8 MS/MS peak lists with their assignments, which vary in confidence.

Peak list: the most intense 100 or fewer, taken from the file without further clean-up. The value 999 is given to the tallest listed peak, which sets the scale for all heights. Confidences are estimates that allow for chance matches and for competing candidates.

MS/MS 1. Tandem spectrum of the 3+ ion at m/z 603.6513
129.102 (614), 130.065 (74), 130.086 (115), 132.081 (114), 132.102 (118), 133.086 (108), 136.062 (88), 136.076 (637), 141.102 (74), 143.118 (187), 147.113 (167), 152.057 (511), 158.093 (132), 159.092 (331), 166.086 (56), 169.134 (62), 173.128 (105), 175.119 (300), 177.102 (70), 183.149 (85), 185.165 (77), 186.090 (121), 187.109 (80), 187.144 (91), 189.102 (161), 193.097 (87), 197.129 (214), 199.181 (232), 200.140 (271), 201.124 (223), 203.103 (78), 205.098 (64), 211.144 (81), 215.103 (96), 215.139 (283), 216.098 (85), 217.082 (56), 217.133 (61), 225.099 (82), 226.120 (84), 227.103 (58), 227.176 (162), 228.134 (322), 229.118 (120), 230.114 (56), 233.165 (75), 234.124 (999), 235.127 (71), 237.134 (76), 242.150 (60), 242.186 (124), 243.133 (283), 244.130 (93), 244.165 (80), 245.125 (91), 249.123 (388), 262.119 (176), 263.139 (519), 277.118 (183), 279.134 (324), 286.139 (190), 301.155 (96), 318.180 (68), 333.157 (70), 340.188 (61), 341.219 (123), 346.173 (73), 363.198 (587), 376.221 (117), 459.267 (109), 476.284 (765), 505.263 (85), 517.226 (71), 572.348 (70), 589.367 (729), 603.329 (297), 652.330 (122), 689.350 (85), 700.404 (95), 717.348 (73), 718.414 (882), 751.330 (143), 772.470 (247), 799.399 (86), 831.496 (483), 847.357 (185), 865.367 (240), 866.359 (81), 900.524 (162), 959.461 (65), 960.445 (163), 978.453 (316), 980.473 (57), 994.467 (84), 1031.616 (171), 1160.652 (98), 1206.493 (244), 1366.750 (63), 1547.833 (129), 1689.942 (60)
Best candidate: (cam)-GFGSDKESILELITSR (30%); alternatively GFGSDK(cam)ESILELITSR (20%); alternatively GFGSD(cam)KESILELITSR (20%)
These differ only in where the modification sits.
Measured neutral mass: 1807.932 Da
Marked peaks (best match): 175.119 (y1 +R); 363.198 (y3 +TS); 476.284 (y4 +I); 589.367 (y5 +L); 718.414 (y6 +E); 831.496 (y7 +L); 1031.616 (y9 +SI); 1160.652 (y10 +E); 1547.833 (y14); 262.119 (b2 +(cam)-GF); 865.367 (b8); 978.453 (b9 +I); 158.093 (y1-NH3); 245.125 (y2-NH3); 346.173 (y3-NH3); 700.404 (y6-H2O); 847.357 (b8-H2O); 960.445 (b9-H2O); 234.124 (a2); 235.127 (a2 isotope)

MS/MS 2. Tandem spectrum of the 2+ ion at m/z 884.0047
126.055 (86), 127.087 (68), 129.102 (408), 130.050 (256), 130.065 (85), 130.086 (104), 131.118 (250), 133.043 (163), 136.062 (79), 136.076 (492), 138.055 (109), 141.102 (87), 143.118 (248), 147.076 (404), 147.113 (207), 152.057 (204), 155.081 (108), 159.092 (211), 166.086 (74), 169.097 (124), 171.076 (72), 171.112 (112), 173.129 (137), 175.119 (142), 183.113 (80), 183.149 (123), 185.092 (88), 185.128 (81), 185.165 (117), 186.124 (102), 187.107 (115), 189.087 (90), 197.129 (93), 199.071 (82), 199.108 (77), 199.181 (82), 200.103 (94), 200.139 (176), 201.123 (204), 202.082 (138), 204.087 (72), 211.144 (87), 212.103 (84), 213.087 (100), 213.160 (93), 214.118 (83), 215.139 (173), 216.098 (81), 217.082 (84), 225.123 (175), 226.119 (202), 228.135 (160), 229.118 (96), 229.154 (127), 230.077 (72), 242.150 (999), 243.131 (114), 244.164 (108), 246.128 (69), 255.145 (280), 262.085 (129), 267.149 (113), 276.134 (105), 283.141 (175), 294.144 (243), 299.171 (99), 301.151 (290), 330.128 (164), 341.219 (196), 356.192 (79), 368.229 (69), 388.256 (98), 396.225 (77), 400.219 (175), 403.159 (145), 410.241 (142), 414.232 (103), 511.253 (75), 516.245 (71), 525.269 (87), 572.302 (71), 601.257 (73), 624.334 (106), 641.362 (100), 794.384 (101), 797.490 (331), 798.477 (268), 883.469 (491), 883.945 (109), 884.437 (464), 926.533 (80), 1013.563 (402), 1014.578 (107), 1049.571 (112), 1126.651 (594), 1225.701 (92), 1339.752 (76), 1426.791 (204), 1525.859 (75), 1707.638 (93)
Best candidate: LQVSNVLSQ(deam)PLAQAAVK (60%); alternatively LQVSNVLSQPLAQ(deam)AAVK (35%)
These differ only in where the modification sits.
Organism: Mus musculus
Measured neutral mass: 1765.995 Da
Marked peaks (best match): 147.113 (y1 +K); 388.256 (y4 +AAV); 797.490 (y8); 926.533 (y9 +Q(deam)); 1013.563 (y10 +S); 1126.651 (y11 +L); 1339.752 (y13 +NV); 1426.791 (y14 +S); 1525.859 (y15 +V); 242.150 (b2 +LQ); 341.219 (b3 +V); 641.362 (b6 +SNV); 129.102 (y1-H2O); 130.086 (y1-NH3); 229.154 (y2-NH3); 225.123 (b2-NH3); 410.241 (b4-H2O); 525.269 (b5-NH3); 624.334 (b6-NH3); 1049.571 (b10-H2O); 283.141 (int(VSN-H2O)); 301.151 (int(VSN)); 400.219 (int(VSNV)); 414.232 (int(SNVL))

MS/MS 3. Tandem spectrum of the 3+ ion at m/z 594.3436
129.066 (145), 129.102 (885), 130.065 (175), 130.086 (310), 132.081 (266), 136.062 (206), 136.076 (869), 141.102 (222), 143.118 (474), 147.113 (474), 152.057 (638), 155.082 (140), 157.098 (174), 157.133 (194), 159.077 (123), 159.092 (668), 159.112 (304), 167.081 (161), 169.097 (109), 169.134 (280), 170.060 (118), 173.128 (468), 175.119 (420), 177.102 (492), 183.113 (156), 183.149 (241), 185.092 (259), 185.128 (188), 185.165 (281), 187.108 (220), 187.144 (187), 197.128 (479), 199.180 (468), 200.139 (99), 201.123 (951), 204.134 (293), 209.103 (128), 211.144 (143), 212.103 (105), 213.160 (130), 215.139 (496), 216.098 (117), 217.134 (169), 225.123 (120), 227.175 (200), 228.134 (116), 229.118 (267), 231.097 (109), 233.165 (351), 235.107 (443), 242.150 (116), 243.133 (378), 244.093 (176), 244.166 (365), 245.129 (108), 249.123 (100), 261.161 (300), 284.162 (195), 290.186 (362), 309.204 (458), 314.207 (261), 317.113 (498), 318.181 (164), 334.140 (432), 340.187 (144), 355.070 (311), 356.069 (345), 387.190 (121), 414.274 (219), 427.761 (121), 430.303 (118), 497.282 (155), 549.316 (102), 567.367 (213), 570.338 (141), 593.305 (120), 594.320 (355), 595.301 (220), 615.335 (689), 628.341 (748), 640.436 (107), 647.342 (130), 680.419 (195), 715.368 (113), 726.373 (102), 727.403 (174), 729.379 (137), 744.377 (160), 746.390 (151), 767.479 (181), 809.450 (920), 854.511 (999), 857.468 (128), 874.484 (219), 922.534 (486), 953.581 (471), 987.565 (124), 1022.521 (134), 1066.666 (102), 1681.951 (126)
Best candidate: VPSVSSSALVSSLH(cam)LLK (40%)
Measured neutral mass: 1780.009 Da
Marked peaks: 147.113 (y1 +K); 187.144 (y3++ +LL); 567.367 (y4 +H(cam)); 767.479 (y6 +SL); 854.511 (y7 +S); 427.761 (y7++); 953.581 (y8 +V); 1066.666 (y9 +L); 1681.951 (y16); 197.128 (b2 +VP); 284.162 (b3 +S); 715.368 (b8); 129.102 (y1-H2O); 130.086 (y1-NH3); 169.134 (a2)

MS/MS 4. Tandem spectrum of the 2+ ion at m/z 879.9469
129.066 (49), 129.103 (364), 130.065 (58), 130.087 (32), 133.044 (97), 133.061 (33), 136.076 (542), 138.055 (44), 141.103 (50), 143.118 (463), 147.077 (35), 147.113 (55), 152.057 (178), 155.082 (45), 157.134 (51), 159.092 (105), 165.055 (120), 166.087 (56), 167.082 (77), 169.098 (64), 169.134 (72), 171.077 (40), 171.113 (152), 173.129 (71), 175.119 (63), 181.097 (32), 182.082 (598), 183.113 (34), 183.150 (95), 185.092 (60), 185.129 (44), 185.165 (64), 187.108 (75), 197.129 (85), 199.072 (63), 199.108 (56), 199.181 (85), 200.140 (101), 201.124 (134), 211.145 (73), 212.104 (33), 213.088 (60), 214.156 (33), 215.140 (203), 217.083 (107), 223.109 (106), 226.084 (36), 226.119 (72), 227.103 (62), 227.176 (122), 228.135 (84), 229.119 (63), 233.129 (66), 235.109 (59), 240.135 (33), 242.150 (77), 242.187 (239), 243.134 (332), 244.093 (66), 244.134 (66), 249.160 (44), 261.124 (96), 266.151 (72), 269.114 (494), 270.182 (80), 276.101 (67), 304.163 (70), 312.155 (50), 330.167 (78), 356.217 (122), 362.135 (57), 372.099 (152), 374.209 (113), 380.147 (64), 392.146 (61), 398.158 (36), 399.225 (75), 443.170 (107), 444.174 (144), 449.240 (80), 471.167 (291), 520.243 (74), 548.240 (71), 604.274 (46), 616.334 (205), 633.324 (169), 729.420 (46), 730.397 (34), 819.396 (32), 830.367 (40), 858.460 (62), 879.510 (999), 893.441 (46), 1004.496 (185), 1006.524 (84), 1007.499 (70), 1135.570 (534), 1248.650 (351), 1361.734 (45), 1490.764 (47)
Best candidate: LKDFEPYLEILESY (99%)
Chemical formula: C84H123N15O26
Explained intensity: 34%
Organism: Mus musculus
Measured neutral mass: 1757.879 Da
Specificity: one end was not made by the enzyme
Marked peaks: 182.082 (y1 +Y); 269.114 (y2 +S); 398.158 (y3 +E); 242.187 (b2 +LK); 633.324 (b5 +DFE); 893.441 (b7 +PY); 1006.524 (b8 +L); 1135.570 (b9 +E); 1248.650 (b10 +I); 1361.734 (b11 +L); 1490.764 (b12 +E); 380.147 (y3-H2O); 312.155 (int(LES-H2O)); 330.167 (int(LES)); 356.217 (int(LEI)); 374.209 (int(PYL)); 392.146 (int(DFE)); 520.243 (int(KDFE)); 616.334 (int(PYLEI)); 729.420 (int(PYLEIL)); 136.076 (imm. Y)

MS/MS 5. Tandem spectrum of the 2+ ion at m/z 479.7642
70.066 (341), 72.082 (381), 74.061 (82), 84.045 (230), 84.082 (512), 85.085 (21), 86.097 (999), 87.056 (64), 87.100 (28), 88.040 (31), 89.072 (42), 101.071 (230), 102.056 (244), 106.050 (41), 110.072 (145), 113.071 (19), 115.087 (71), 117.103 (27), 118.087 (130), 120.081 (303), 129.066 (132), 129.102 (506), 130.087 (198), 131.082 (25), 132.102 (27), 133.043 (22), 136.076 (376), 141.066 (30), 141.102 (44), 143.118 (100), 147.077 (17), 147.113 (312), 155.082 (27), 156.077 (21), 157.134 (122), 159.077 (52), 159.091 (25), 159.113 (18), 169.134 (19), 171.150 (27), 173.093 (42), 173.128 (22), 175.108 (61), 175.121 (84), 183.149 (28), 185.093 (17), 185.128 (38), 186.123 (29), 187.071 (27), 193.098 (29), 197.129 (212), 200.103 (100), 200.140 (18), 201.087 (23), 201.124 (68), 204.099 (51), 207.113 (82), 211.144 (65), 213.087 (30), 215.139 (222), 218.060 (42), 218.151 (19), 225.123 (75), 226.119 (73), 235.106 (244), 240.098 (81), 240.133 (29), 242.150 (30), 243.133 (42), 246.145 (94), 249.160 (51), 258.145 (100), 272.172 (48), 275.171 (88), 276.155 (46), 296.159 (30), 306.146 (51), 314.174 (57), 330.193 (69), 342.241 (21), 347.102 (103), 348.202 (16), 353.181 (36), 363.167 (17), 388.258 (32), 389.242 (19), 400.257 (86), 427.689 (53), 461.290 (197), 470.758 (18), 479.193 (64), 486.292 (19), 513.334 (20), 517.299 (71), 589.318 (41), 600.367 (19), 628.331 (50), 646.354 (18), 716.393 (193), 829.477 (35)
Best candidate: ELAQQIQ(deam)K (65%); alternatively ELAQQ(deam)IQK (35%)
These differ only in where the modification sits.
Measured neutral mass: 957.514 Da
Marked peaks (best match): 147.113 (y1 +K); 276.155 (y2 +Q(deam)); 389.242 (y3 +I); 517.299 (y4 +Q); 716.393 (y6 +AQ); 829.477 (y7 +L); 243.133 (b2 +EL); 314.174 (b3 +A); 129.102 (y1-H2O); 130.087 (y1-NH3); 258.145 (y2-H2O); 628.331 (y5-NH3); 225.123 (b2-H2O); 296.159 (b3-H2O); 102.056 (a1); 215.139 (a2); 470.758 (p-H2O++); 84.045 (imm. E-H2O); 84.082 (imm. K-NH3); 86.097 (imm. L/I); 101.071 (imm. Q); 85.085 (imm. K-NH3 isotope); 87.100 (imm. L/I isotope)

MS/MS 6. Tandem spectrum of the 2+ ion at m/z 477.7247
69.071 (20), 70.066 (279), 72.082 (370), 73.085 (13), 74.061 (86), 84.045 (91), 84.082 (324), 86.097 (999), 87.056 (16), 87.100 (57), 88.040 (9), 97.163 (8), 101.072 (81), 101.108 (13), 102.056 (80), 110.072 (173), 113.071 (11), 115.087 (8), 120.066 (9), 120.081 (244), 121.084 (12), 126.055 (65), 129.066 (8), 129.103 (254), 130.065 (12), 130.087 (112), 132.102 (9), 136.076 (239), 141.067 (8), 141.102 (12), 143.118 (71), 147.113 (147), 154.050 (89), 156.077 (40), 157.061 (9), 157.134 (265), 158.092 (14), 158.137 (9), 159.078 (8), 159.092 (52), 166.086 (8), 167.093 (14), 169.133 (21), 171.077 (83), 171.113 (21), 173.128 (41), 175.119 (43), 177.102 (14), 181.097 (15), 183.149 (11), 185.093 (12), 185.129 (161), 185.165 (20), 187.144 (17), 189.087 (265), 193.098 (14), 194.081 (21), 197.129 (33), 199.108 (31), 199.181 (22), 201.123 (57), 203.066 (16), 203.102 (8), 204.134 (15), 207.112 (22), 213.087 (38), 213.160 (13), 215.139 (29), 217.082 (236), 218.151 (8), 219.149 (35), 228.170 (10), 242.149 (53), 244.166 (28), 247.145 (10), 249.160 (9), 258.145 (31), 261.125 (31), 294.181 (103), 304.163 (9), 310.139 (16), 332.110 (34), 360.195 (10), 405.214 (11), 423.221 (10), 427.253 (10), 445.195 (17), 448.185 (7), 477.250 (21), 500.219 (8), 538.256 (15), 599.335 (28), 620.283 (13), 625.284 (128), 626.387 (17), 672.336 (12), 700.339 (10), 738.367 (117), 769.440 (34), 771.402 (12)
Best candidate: SEISDEFK (98%)
Chemical formula: C41H63N9O17
Explained intensity: 51%
Measured neutral mass: 953.435 Da
Specificity: one end was not made by the enzyme
Marked peaks: 147.113 (y1 +K); 294.181 (y2 +F); 423.221 (y3 +E); 538.256 (y4 +D); 625.284 (y5 +S); 738.367 (y6 +I); 217.082 (b2 +SE); 129.103 (y1-H2O); 130.087 (y1-NH3); 405.214 (y3-H2O); 189.087 (a2); 332.110 (int(SDE)); 445.195 (int(EISD)); 84.045 (imm. E-H2O); 84.082 (imm. K-NH3); 86.097 (imm. L/I); 88.040 (imm. D); 101.108 (imm. K); 102.056 (imm. E); 120.081 (imm. F); 87.100 (imm. L/I isotope); 121.084 (imm. F isotope)

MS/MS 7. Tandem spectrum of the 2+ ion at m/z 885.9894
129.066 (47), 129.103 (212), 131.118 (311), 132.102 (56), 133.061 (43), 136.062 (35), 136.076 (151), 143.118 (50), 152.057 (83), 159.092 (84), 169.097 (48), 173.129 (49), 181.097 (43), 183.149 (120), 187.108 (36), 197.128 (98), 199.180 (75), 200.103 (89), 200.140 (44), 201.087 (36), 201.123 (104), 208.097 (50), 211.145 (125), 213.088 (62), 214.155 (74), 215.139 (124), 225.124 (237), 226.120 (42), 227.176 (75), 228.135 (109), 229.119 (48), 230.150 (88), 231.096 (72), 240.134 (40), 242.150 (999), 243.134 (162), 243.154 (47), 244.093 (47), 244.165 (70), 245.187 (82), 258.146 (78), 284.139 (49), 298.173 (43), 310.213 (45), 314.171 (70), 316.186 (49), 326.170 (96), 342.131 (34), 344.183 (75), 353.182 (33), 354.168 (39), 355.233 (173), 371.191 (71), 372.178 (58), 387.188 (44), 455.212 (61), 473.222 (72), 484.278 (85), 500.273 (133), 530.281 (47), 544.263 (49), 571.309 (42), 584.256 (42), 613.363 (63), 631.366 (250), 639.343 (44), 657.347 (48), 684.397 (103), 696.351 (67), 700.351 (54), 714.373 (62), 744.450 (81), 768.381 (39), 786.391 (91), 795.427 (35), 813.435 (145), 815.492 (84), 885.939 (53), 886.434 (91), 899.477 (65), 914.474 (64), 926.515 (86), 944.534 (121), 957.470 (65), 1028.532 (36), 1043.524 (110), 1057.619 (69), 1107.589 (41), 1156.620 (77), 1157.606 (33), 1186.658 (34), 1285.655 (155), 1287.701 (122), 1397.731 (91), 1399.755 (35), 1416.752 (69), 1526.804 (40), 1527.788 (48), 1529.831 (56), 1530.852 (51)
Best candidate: LQLETEIEALKEELL (99%)
Chemical formula: C79H135N17O28
Explained intensity: 43%
Organism: Mus musculus
Measured neutral mass: 1769.964 Da
Specificity: one end was not made by the enzyme
Marked peaks: 132.102 (y1 +L); 245.187 (y2 +L); 631.366 (y5 +KEE); 744.450 (y6 +L); 815.492 (y7 +A); 944.534 (y8 +E); 1057.619 (y9 +I); 1186.658 (y10 +E); 1287.701 (y11 +T); 1416.752 (y12 +E); 1529.831 (y13 +L); 242.150 (b2 +LQ); 355.233 (b3 +L); 484.278 (b4 +E); 714.373 (b6 +TE); 1526.804 (b13); 227.176 (y2-H2O); 613.363 (y5-H2O); 926.515 (y8-H2O); 225.124 (b2-NH3); 696.351 (b6-H2O); 214.155 (a2); 314.171 (int(IEA)); 326.170 (int(LET-H2O)); 344.183 (int(LET)); 353.182 (int(QLE-H2O)); 354.168 (int(EIE-H2O)); 371.191 (int(QLE)); 372.178 (int(EIE)); 387.188 (int(KEE)); 473.222 (int(LETE)); 500.273 (int(LKEE)); 243.154 (b2 isotope)

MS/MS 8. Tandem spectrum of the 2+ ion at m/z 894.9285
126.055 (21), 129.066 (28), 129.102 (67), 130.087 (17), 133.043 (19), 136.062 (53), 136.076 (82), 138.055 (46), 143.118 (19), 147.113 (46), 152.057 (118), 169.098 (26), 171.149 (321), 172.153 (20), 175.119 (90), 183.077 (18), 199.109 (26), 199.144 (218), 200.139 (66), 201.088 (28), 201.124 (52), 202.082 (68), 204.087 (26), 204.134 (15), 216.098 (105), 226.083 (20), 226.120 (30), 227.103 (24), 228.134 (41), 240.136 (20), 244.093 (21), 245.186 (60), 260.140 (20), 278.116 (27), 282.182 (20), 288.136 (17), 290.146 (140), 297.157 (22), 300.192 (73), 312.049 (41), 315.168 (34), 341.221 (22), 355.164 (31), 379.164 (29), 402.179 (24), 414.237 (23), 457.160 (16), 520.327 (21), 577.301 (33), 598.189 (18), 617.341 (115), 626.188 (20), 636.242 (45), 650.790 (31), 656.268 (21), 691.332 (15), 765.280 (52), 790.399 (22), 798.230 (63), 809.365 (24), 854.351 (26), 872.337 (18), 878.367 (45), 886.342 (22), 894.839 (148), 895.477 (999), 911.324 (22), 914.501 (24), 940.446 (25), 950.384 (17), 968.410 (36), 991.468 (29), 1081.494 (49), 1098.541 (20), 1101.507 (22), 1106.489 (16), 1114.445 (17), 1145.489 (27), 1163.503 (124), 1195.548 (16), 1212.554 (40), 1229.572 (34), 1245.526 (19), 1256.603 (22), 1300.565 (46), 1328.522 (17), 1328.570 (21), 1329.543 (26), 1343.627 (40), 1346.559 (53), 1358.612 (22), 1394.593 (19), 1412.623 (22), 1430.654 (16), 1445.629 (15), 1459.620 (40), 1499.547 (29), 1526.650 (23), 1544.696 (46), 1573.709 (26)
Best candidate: VVTNYNSAHDQNSNLL (99%)
Chemical formula: C75H117N23O28
Explained intensity: 27%
Organism: Mus musculus
Measured neutral mass: 1787.842 Da
Specificity: one end was not made by the enzyme
Marked peaks: 245.186 (y2 +LL); 940.446 (y8); 1098.541 (y10 +SA); 1212.554 (y11 +N); 199.144 (b2 +VV); 300.192 (b3 +T); 414.237 (b4 +N); 577.301 (b5 +Y); 691.332 (b6 +N); 1101.507 (b10); 1229.572 (b11 +Q); 1343.627 (b12 +N); 1430.654 (b13 +S); 1544.696 (b14 +N); 341.221 (y3-H2O); 1081.494 (y10-NH3); 1195.548 (y11-NH3); 1358.612 (y12-NH3); 1573.709 (y14-NH3); 282.182 (b3-H2O); 1412.623 (b13-H2O); 1526.650 (b14-H2O); 171.149 (a2); 297.157 (int(VTN-H2O)); 315.168 (int(VTN)); 379.164 (int(TNY)); 136.076 (imm. Y); 172.153 (a2 isotope)

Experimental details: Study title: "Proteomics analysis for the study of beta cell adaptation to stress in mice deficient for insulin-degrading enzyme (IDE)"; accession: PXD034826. organism=Mus musculus. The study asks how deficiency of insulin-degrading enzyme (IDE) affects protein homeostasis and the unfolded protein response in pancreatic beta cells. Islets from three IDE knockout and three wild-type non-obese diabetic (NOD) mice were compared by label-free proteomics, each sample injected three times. The proteins underwent trypsin digestion. Instrument | timsTOF. Fragment peaks have been charge-reduced to 1+ wherever their charge could be determined.